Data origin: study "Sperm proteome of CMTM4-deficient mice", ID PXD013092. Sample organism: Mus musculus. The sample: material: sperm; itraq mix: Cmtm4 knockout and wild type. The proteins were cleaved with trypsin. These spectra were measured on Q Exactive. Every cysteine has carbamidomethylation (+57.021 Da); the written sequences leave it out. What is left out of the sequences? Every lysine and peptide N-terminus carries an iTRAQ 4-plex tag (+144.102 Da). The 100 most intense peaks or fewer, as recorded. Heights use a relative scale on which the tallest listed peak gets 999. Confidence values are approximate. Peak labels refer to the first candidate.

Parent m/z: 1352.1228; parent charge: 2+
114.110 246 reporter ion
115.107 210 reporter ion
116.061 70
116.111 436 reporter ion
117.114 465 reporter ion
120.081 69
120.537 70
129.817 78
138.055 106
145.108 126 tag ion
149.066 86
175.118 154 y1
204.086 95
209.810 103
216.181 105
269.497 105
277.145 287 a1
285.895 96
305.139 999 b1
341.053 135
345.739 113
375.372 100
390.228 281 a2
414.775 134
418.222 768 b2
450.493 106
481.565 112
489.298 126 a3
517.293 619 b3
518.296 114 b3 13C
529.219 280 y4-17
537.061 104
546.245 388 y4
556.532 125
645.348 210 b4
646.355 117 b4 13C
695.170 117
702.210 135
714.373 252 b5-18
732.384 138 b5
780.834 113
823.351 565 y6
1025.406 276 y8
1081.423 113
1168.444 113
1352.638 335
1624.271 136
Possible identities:
  CIVQSYLQWLQDSDYNPNCR | very likely, 90%
Monoisotopic mass: 2702.2339 Da | Precursor error: -1.1 ppm | Explained intensity: 70% | Bonds covered: 9 of 19 | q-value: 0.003 | Protein's organism: Mus musculus | Measured neutral mass: 2702.231 Da